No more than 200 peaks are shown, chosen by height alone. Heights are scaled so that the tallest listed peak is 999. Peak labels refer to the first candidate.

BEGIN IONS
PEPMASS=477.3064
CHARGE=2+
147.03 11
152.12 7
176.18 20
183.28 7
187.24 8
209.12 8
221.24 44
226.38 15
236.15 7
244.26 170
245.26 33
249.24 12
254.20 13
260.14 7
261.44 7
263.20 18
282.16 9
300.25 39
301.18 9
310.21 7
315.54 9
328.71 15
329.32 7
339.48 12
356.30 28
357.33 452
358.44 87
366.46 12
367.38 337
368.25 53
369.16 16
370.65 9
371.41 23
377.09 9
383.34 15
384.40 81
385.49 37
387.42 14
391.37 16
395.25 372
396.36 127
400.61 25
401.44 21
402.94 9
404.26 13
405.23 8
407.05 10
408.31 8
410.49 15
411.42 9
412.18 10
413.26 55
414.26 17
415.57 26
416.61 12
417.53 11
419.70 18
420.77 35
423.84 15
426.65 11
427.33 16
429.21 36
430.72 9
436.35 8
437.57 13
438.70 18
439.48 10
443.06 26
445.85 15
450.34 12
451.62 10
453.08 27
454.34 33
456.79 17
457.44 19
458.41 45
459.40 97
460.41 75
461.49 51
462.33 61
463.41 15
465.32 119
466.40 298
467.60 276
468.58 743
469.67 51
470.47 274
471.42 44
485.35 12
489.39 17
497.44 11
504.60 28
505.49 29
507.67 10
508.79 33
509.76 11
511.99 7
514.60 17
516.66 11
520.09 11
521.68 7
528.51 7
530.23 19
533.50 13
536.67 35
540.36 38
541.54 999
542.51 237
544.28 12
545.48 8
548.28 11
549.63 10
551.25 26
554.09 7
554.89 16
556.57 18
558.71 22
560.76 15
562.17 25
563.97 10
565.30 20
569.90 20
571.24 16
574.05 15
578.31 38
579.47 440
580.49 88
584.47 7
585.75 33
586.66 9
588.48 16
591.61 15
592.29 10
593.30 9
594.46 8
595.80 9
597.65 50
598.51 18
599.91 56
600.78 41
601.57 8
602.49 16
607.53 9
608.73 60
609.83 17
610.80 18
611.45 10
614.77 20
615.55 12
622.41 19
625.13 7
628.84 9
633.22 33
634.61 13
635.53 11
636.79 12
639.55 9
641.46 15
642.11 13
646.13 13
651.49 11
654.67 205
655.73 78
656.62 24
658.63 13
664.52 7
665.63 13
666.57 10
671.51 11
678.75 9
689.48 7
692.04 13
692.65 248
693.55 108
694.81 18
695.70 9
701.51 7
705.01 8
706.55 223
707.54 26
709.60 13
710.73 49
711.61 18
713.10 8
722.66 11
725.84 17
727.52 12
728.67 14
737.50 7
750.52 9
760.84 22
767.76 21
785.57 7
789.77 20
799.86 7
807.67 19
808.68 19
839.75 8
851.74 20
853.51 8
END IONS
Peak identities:
* 244.26 = y2
* 300.25 = b3
* 357.33 = y3
* 358.44 = y3 isotope
* 384.40 = y7^2+
* 395.25 = b4-18
* 396.36 = b4-18 isotope
* 413.26 = b4
* 414.26 = b4 isotope
* 466.40 = b5-18
* 468.58 = prec-18^2+
* 470.47 = y4
* 471.42 = y4 isotope
* 541.54 = y5
* 542.51 = y5 isotope
* 579.47 = b6-18
* 580.49 = b6-18 isotope
* 654.67 = y6
* 655.73 = y6 isotope
* 692.65 = b7-18
* 693.55 = b7-18 isotope
ID: EGLIALLPK
Match probability: 0.99
PTMs: none; Molecular formula: C45H80N10O12; Monoisotopic mass: 952.5957 Da; Precursor mass error: +2.6 ppm; Explained intensity: 56%; Bonds covered: 6 of 8; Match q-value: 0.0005; Measured neutral mass: 952.598 Da; Order taken from the database: E1-G2, P8-K9

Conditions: Taxonomy: Selaginella moellendorffii. Conditions of this sample: run type: fraction series; material: green tissue; extract: native protein extract, size exclusion chromatography; fraction: SEC fraction 23. Peptides were produced with trypsin as the protease. The experiment used Orbitrap Fusion Lumos as its mass spectrometer. Expect fragment mass errors of up to 0.5 m/z.